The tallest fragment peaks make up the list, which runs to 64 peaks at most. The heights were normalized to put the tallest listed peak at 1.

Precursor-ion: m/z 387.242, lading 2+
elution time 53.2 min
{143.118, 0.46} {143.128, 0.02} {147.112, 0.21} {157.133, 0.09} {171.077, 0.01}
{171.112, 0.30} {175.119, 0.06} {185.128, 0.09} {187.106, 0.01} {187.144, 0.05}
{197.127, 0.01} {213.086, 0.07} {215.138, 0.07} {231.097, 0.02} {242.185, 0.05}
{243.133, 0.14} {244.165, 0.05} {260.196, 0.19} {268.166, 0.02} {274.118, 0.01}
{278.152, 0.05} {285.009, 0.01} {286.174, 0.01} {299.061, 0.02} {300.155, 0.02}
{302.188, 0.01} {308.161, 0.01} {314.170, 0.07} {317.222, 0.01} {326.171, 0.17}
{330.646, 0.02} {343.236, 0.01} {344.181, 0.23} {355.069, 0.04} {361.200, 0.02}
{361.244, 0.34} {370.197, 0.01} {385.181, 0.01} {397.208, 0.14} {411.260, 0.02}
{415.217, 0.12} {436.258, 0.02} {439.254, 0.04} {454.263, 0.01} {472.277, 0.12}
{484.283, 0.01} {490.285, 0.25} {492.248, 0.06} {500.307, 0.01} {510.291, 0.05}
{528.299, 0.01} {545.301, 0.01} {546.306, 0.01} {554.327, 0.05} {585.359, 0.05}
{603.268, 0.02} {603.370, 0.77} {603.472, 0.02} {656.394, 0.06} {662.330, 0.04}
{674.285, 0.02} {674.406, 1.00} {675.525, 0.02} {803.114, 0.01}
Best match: VALETLK
Probability correct: 98%
Mods: none
Elemental formula: C35H64N8O11
Matched intensity: 83%
Protein: Leucine-rich PPR motif-containing protein, mitochondrial (Lrpprc, Q5SGE0)
Residues: 1121-1127
Protein's organism: Rattus norvegicus
Order not fixed by the main ion series: none
Marked peaks: {"143.118": "a2", "147.112": "y1", "157.133": "int AL-CO", "171.112": "b2", "185.128": "int AL", "187.144": "int TL-CO", "197.127": "int TL-H2O", "213.086": "int ET-H2O", "215.138": "int TL", "231.097": "int ET", "242.185": "y2-H2O", "243.133": "int LE", "260.196": "y2", "302.188": "y5 2+", "314.170": "int ALE", "326.171": "int LET-H2O", "343.236": "y3-H2O", "344.181": "int LET", "361.244": "y3", "415.217": "int ALET", "472.277": "y4-H2O", "490.285": "y4", "585.359": "y5-H2O", "603.370": "y5", "656.394": "y6-H2O", "674.406": "y6"}

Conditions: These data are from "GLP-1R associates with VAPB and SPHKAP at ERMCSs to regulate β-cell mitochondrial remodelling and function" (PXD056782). The biological material was derived from Rattus norvegicus. The study asks how the activated GLP-1 receptor in pancreatic beta cells links to mitochondrial remodelling. Anti-FLAG co-immunoprecipitates from rat INS-1 832/3 cells stably expressing SNAP/FLAG-tagged human GLP-1R were analysed by label-free LC-MS/MS to define receptor interactors under vehicle versus brief agonist stimulation. Recorded for this sample: material: beta cell line (insulinoma cells); extract: anti-FLAG co-immunoprecipitate, on-bead tryptic digest. Proteins were cut into peptides with trypsin. How were the spectra acquired? On Q Exactive, using HCD.